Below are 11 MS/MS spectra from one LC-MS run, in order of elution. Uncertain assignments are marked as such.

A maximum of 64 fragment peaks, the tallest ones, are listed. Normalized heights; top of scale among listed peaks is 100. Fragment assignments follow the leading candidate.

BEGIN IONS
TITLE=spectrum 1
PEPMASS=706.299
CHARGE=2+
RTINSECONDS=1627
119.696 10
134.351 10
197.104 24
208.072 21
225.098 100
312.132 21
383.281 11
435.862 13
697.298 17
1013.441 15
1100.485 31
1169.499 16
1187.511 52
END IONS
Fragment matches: 1013.441 y(11); 1100.485 y(12) +S; 1187.511 y(13) +S; 225.098 b(2) +SH; 312.132 b(3) +S; 1169.499 y(13)-H2O; 197.104 a(2); 697.298 parent-H2O 2+
Assignment: SHSSGSSSSSSSEAK (0.60)

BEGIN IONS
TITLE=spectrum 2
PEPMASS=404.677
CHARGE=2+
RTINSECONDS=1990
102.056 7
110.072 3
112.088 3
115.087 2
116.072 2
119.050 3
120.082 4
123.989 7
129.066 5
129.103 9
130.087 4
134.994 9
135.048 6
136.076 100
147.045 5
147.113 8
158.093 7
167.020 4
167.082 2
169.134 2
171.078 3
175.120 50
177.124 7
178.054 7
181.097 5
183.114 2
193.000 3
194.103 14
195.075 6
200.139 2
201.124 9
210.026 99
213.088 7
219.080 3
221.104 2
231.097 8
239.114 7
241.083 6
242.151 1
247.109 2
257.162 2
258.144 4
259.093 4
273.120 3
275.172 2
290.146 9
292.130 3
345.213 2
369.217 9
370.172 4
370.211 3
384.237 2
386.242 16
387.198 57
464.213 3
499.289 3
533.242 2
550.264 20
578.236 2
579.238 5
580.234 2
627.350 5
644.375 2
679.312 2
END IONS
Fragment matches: 147.113 y(1) +K; 275.172 y(3) +AG; 550.264 y(5) +M(+15.99)Q; 679.312 y(6) +E; 259.093 b(2) +EE; 129.103 y(1)-H2O; 130.087 y(1)-NH3; 257.162 y(3)-H2O; 258.144 y(3)-NH3; 533.242 y(5)-NH3; 241.083 b(2)-H2O; 102.056 a(1); 231.097 a(2)
Assignment: EEM(+15.99)QAGK (0.90)
Stretches of unproven order: M3-Q4, A5-G6

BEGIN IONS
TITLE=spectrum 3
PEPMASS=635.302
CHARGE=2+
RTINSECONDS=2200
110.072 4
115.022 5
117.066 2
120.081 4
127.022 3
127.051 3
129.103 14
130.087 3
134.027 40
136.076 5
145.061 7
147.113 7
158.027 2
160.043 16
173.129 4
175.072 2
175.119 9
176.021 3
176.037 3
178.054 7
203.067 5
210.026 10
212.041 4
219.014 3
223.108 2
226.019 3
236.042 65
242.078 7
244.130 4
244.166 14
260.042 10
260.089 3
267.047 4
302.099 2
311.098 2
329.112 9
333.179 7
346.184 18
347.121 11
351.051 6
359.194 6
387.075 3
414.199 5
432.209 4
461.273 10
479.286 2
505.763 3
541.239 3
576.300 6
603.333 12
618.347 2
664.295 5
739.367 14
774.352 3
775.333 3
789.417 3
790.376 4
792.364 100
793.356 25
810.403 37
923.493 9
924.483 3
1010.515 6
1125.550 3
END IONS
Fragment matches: 147.113 y(1) +K; 333.179 y(3) +GE; 461.273 y(4) +K; 576.300 y(5) +D; 739.367 y(6) +Y; 810.403 y(7) +A; 923.493 y(8) +I; 1010.515 y(9) +S; 505.763 y(9) 2+; 1125.550 y(10) +D; 145.061 b(2) +GS; 260.089 b(3) +D; 347.121 b(4) +S; 129.103 y(1)-H2O; 130.087 y(1)-NH3; 127.051 b(2)-H2O; 242.078 b(3)-H2O; 329.112 b(4)-H2O; 117.066 a(2); 136.076 Y immonium
Assignment: GSDSIAYDKGEK (0.99)
Stretches of unproven order: G1-S2, G10-E11

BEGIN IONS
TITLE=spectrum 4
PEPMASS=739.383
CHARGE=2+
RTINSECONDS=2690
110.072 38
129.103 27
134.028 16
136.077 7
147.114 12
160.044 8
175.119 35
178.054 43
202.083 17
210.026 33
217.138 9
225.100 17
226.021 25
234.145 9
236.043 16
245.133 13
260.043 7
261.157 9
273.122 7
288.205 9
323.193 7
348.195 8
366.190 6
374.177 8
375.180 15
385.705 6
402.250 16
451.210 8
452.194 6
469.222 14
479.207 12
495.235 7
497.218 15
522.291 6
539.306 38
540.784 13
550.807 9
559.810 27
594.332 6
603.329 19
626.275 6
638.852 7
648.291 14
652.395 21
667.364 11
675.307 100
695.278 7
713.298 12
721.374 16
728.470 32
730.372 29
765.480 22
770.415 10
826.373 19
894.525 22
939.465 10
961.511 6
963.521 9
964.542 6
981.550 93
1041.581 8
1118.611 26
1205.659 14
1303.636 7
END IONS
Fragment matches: 175.119 y(1) +R; 288.205 y(2) +L; 402.250 y(3) +N; 539.306 y(4) +H; 652.395 y(5) +I; 765.480 y(6) +L; 894.525 y(7) +E; 981.550 y(8) +S; 1118.611 y(9) +H; 559.810 y(9) 2+; 1205.659 y(10) +S; 603.329 y(10) 2+; 638.852 y(11) 2+ +A; 667.364 y(12) 2+ +G; 202.083 b(3) +SGG; 273.122 b(4) +A; 497.218 b(6) +SH; 713.298 b(8) +SE; 826.373 b(9) +L; 939.465 b(10) +I; 1303.636 b(13) +HNL; 522.291 y(4)-NH3; 963.521 y(8)-H2O; 964.542 y(8)-NH3; 550.807 y(9)-H2O 2+; 594.332 y(10)-H2O 2+; 479.207 b(6)-H2O; 695.278 b(8)-H2O; 469.222 a(6); 730.372 parent-H2O 2+; 225.100 internal SH; 110.072 H immonium
Assignment: SGGASHSELIHNLR (0.90)
Stretches of unproven order: S1-G2

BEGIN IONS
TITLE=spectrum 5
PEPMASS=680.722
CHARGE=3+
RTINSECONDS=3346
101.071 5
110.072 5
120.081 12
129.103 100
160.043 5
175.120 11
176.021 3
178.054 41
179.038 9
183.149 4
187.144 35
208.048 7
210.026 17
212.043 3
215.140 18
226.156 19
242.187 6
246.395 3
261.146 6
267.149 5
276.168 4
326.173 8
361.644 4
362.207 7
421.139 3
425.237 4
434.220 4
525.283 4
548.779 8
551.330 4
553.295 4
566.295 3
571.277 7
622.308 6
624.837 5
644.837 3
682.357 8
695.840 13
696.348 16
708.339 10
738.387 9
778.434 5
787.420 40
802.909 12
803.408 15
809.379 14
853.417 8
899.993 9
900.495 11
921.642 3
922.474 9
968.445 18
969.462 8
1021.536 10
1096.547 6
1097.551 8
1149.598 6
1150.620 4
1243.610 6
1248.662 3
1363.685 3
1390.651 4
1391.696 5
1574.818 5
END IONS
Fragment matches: 175.120 y(1) +R; 434.220 y(3) +MQ; 571.277 y(4) +H; 708.339 y(5) +H; 809.379 y(6) +T; 922.474 y(7) +I; 1021.536 y(8) +V; 1149.598 y(9) +Q; 1248.662 y(10) +V; 624.837 y(10) 2+; 1363.685 y(11) +D; 682.357 y(11) 2+; 787.420 y(13) 2+ +PI; 899.993 y(15) 2+ +PK; 242.187 b(2) +LK; 566.295 y(9)-H2O 2+; 551.330 b(10)-NH3 2+; 326.173 internal PID; 101.071 Q immonium; 110.072 H immonium; 900.495 y(15) 2+ isotope
Assignment: LKPKPIDVQVITHHMQR (0.99)
Stretches of unproven order: L1-K2, P3-K4, P5-I6, M15-Q16

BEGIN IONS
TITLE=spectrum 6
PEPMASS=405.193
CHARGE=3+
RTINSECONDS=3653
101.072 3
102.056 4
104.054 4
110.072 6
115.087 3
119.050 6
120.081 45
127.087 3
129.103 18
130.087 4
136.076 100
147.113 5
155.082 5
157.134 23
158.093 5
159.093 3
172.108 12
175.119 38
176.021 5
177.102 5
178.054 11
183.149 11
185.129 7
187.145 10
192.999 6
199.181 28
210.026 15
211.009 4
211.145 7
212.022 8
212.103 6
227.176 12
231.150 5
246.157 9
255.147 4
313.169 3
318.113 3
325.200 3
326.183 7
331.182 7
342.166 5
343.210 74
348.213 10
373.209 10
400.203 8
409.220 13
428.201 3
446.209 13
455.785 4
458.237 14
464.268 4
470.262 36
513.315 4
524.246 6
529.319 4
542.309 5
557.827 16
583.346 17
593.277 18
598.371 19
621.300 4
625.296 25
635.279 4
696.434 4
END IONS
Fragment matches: 175.119 y(1) +R; 246.157 y(2) +A; 343.210 y(3) +P; 172.108 y(3) 2+; 458.237 y(4) +D; 621.300 y(5) +Y; 331.182 b(3) +KAM; 446.209 b(4) +D; 593.277 b(5) +F; 158.093 y(1)-NH3; 325.200 y(3)-H2O; 326.183 y(3)-NH3; 313.169 b(3)-H2O; 428.201 b(4)-H2O; 318.113 internal AMD; 104.054 M immonium; 120.081 F immonium; 136.076 Y immonium
Assignment: KAMDFYDPAR (0.99)
Stretches of unproven order: K1-M3

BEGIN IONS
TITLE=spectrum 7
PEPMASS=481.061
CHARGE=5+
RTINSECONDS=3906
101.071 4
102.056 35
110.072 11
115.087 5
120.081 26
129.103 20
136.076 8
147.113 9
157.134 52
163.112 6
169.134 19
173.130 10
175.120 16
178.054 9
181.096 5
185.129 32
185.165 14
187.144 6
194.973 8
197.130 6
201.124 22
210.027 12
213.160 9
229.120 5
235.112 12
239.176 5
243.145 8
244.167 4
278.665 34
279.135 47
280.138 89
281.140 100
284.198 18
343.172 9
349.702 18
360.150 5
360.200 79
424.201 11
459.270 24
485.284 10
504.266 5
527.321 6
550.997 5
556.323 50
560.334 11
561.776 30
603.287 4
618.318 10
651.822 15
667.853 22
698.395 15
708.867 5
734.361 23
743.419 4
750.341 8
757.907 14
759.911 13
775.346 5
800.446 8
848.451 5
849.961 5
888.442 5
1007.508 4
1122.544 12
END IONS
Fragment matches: 175.120 y(1) +R; 360.200 y(4) +GGA; 459.270 y(5) +V; 556.323 y(6) +P; 278.665 y(6) 2+; 185.129 b(2) +AL; 284.198 b(3) +V; 759.911 b(14) 2+; 343.172 y(4)-NH3; 849.961 b(16)-H2O 2+; 157.134 a(2); 101.071 Q immonium; 102.056 E immonium; 110.072 H immonium
Assignment: ALVLPHIASHHQVDPTEPVGGAR (0.90)
Stretches of unproven order: A1-L2, L4-D14, P15-E17, G20-A22

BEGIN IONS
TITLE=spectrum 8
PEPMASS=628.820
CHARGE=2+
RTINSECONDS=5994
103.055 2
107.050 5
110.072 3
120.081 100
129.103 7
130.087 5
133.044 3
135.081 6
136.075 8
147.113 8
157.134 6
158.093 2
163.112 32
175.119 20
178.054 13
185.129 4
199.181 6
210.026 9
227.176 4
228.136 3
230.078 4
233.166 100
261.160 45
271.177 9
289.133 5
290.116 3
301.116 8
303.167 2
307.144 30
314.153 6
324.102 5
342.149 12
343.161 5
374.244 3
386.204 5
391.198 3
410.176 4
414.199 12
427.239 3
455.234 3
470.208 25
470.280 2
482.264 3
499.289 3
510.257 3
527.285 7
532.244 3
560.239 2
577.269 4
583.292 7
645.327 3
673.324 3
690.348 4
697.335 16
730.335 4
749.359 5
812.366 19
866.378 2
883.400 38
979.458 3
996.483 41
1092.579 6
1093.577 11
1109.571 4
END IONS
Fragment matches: 147.113 y(1) +K; 307.144 y(2) +C(+57.02); 470.208 y(3) +Y; 583.292 y(4) +L; 697.335 y(5) +N; 812.366 y(6) +D; 883.400 y(7) +A; 996.483 y(8) +L; 1109.571 y(9) +L; 261.160 b(2) +FL; 374.244 b(3) +L; 129.103 y(1)-H2O; 130.087 y(1)-NH3; 289.133 y(2)-H2O; 290.116 y(2)-NH3; 866.378 y(7)-NH3; 979.458 y(8)-NH3; 233.166 a(2); 157.134 internal LA-CO; 185.129 internal LA; 199.181 internal LL-CO; 227.176 internal LL; 228.136 internal NL; 230.078 internal DN; 301.116 internal ADN; 324.102 internal YC(+57.02); 343.161 internal DNL; 391.198 internal NLY; 414.199 internal LADN; 120.081 F immonium; 133.044 C(cam) immonium; 136.075 Y immonium
Assignment: FLLADNLYC(+57.02)K (0.99)
Stretches of unproven order: none

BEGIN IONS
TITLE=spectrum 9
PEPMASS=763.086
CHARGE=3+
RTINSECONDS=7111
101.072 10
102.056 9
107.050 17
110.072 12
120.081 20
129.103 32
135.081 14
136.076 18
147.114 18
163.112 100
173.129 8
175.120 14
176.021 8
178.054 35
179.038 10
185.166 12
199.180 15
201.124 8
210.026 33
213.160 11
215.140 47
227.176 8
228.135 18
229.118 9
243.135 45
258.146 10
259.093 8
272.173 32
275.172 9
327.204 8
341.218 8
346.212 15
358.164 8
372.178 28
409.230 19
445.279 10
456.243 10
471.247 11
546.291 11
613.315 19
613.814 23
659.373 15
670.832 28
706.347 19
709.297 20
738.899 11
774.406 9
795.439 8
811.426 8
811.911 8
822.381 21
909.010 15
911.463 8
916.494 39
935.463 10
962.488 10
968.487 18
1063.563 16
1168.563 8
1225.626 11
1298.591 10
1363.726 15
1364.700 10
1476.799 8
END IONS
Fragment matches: 147.114 y(1) +K; 275.172 y(2) +Q; 346.212 y(3) +A; 445.279 y(4) +V; 916.494 y(8); 1063.563 y(9) +F; 1363.726 y(12) +GDK; 1476.799 y(13) +L; 738.899 y(13) 2+; 795.439 y(14) 2+ +I; 909.010 y(16) 2+ +VQ; 243.135 b(2) +LE; 372.178 b(3) +E; 471.247 b(4) +V; 129.103 y(1)-H2O; 258.146 y(2)-NH3; 215.140 a(2); 327.204 internal VVQ; 341.218 internal VQI; 358.164 internal EEV; 101.072 Q immonium; 102.056 E immonium; 120.081 F immonium
Assignment: LEEVVQILGDKFPC(+57.02)TLVAQK (0.99)
Stretches of unproven order: L1-E2, V5-Q6, G9-K11, P13-L16

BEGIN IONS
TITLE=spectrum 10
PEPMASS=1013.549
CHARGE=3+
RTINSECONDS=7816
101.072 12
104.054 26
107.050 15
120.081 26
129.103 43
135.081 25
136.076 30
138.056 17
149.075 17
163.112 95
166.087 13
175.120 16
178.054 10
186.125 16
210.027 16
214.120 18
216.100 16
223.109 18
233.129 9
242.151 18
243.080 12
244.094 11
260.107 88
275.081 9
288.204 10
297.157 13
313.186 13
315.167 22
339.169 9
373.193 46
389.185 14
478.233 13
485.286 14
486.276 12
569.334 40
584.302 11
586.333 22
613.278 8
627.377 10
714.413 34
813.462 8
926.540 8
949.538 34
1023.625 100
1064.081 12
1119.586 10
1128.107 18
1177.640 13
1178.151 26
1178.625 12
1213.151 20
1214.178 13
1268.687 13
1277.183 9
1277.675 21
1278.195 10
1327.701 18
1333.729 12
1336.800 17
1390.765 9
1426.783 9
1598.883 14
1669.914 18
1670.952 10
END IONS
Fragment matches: 175.120 y(1) +R; 288.204 y(2) +L; 627.377 y(5) +PLE; 714.413 y(6) +S; 1023.625 y(9) +PVI; 1336.800 y(12) +NAK; 1598.883 y(14) +FD; 1669.914 y(15) +A; 1064.081 y(19) 2+; 1128.107 y(20) 2+ +Q; 1177.640 y(21) 2+ +V; 1213.151 y(22) 2+ +A; 1277.183 y(23) 2+ +Q; 1333.729 y(24) 2+ +L; 260.107 b(2) +MQ; 373.193 b(3) +I; 486.276 b(4) +L; 1119.586 y(20)-NH3 2+; 1268.687 y(23)-NH3 2+; 243.080 b(2)-NH3; 216.100 internal TN; 242.151 internal QI; 244.094 internal NE; 313.186 internal LQA; 101.072 Q immonium; 104.054 M immonium; 120.081 F immonium; 1178.151 y(21) 2+ isotope; 1277.675 y(23) 2+ isotope
Assignment: MQILQAVQTNELAFDNAKPVISPLELR (0.99)
Stretches of unproven order: M1-Q2, T9-L12, F14-D15, N16-K18, P19-I21, P23-E25

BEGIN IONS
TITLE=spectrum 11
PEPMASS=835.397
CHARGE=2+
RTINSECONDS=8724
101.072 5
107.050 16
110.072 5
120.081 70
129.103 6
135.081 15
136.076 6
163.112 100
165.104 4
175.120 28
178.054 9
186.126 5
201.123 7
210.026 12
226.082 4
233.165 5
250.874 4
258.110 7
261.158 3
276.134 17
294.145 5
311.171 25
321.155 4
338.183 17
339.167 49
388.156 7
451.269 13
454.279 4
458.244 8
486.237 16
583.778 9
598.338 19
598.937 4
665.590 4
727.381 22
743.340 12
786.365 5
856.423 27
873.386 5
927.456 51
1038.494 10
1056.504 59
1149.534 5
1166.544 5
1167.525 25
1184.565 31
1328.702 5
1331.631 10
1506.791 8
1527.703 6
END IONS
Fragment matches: 175.120 y(1) +R; 338.183 y(2) +Y; 451.269 y(3) +L; 598.338 y(4) +F; 727.381 y(5) +E; 856.423 y(6) +E; 927.456 y(7) +A; 1056.504 y(8) +E; 1184.565 y(9) +Q; 1331.631 y(10) +F; 226.082 b(2) +(-17.03)-QN; 339.167 b(3) +L; 486.237 b(4) +F; 743.340 b(6) +QE; 1038.494 y(8)-H2O; 1166.544 y(9)-H2O; 583.778 y(9)-H2O 2+; 321.155 b(3)-H2O; 311.171 a(3); 458.244 a(4); 258.110 internal QE; 276.134 internal FQ; 101.072 Q immonium; 120.081 F immonium; 136.076 Y immonium
Assignment: (-17.03)-QNLFQEAEEFLYR (0.99)
Stretches of unproven order: Q1-N2

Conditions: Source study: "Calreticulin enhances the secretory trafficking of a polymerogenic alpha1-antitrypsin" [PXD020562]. This one is from Homo sapiens. The study asks how the ER chaperone calreticulin (CRT), compared with calnexin (CNX), affects the folding, interactions and secretory trafficking of the polymer-forming alpha1-antitrypsin Z mutant (ATZ). eYFP-ATZ was transfected into Huh7.5 hepatoma cells that were CRT knockout, CNX knockout or matched control-vector wild type, and its interactome was isolated with GFP-Trap beads and analysed by label-free MS. There were three independent experiments for each knockout with its own wild type. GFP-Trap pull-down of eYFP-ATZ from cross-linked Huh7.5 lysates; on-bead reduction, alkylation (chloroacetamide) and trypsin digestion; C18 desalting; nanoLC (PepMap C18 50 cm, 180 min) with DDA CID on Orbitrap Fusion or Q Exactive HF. Experimental condition: strain: Huh7.5; material: hepatoma cells; treatment: transfected with eYFP-ATZ; extract: GFP-Trap pull-down of eYFP-ATZ. The proteins had been digested by trypsin. Fragmentation was done with HCD.